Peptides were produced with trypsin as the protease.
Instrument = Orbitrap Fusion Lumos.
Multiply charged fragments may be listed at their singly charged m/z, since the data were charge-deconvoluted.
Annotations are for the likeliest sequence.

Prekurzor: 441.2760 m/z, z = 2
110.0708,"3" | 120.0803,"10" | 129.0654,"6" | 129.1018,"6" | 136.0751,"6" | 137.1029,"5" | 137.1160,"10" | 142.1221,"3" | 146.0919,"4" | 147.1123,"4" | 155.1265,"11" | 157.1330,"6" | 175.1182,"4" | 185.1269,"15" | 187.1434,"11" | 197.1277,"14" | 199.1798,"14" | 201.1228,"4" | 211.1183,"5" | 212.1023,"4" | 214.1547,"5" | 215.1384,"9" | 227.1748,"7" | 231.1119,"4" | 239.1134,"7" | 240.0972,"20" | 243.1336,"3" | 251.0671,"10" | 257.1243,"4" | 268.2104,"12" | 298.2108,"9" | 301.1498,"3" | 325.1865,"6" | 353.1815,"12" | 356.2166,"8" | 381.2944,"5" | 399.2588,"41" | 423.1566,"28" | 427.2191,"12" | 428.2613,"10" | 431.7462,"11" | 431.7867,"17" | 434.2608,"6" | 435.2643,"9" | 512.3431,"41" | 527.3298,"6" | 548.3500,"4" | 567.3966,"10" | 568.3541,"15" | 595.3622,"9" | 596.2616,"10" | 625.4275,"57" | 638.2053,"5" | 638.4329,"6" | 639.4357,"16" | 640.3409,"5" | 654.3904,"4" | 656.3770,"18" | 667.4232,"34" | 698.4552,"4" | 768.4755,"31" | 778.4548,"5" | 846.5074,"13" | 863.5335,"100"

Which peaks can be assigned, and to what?
185.1269: y1
298.2108: y2
399.2588: y3
512.3431: y4
625.4275: y5
257.1243: b2
239.1134: b2-H2O
240.0972: b2-NH3
353.1815: b3-NH3

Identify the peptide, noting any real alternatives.
QQLLTLR[Label:13C(6)15N(4)] (prob. 98%)

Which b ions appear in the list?
b2.

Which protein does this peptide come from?
Pachytene checkpoint protein 2 homolog (TRIP13, Q15645), residues 348 to 354; it is shared, with other genes numbering 1.

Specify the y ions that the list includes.
y1, y2, y3, y4 and y5.